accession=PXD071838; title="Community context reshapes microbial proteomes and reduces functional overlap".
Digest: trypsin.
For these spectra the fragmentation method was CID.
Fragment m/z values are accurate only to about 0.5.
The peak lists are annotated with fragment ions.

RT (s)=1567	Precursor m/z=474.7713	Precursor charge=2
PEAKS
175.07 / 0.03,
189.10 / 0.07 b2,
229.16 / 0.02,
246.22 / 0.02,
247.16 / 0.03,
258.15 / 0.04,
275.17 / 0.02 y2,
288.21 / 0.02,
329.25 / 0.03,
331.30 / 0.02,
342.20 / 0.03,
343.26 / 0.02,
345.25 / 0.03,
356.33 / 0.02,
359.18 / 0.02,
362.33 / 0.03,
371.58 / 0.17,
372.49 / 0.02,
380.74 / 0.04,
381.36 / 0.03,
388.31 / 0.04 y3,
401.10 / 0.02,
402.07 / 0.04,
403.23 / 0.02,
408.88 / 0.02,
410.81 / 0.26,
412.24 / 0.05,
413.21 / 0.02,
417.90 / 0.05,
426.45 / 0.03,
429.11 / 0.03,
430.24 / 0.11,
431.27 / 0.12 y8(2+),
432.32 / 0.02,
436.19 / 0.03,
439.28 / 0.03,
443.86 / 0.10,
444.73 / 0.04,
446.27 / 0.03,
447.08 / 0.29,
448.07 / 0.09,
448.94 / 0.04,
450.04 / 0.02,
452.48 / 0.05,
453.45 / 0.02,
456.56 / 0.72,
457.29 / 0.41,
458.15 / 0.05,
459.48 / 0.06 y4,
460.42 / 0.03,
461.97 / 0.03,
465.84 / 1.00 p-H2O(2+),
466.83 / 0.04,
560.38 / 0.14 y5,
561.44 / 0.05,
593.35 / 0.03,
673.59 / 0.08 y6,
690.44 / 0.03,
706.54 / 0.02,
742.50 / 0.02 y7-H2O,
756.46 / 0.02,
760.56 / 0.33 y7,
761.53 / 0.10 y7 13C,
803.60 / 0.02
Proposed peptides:
#1 STSLTAIQK (confidence 99%)
Modifications: none; Elemental formula: C40H73N11O15; Monoisotopic mass: 947.5288 Da; Backbone bonds with an ion: 7 of 8; Source protein: ABC-type transport system involved in cytochrome bd biosynthesis, ATPase and permease components (SAMN02745229_03159, A0A1M6BIA0); Position in protein: 994-1002; Taxon: Butyrivibrio fibrisolvens; Precursor neutral mass: 947.528 Da; Order not fixed by the main ion series: Q8-K9